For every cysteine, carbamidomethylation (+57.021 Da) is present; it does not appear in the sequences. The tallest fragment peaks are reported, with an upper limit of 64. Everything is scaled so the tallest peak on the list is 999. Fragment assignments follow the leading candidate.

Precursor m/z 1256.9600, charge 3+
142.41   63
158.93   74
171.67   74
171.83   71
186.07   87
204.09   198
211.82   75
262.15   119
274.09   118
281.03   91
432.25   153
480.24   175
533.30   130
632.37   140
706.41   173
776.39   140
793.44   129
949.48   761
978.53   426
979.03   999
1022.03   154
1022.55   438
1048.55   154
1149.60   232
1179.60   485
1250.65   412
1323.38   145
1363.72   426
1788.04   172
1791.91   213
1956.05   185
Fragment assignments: y2 = 262.15, y4 = 432.25, internal PGPVE = 480.24, y5 = 533.30, y6 = 632.37, y9 = 949.48, y19 2+ = 978.53, y19 2+ iso1 = 979.03, y10 = 1048.55, y11 = 1149.60, y23 2+ = 1179.60, y12 = 1250.65, y13 = 1363.72, y19 = 1956.05
Top candidate: NVMDSSNGLSEYLDLSSPGPVEILTTVTESVTGISR isolated at M+1
Confidence in the match: high
Other possibilities: NVMDSSN(deam)GLSEYLDLSSPGPVEILTTVTESVTGISR, very low
Modified residues: none; Formula: C160H263N41O61S; Monoisotopic mass: 3766.8459 Da; Protein match: CD109 antigen (CD109, Q6YHK3); Protein positions: 301-336; Organism: Homo sapiens; Measured neutral mass: 3767.858 Da (M+1 peak); Order taken from the database: N1-L13, D14-S17, P18-I23, T28-S30, G33-I34, S35-R36

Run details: Biological source: Homo sapiens. Sample details: strain: HEK293T; material: virus-like particles; genotype: GAG-TANK bait. Cleaved with trypsin. For these spectra the fragmentation method was HCD.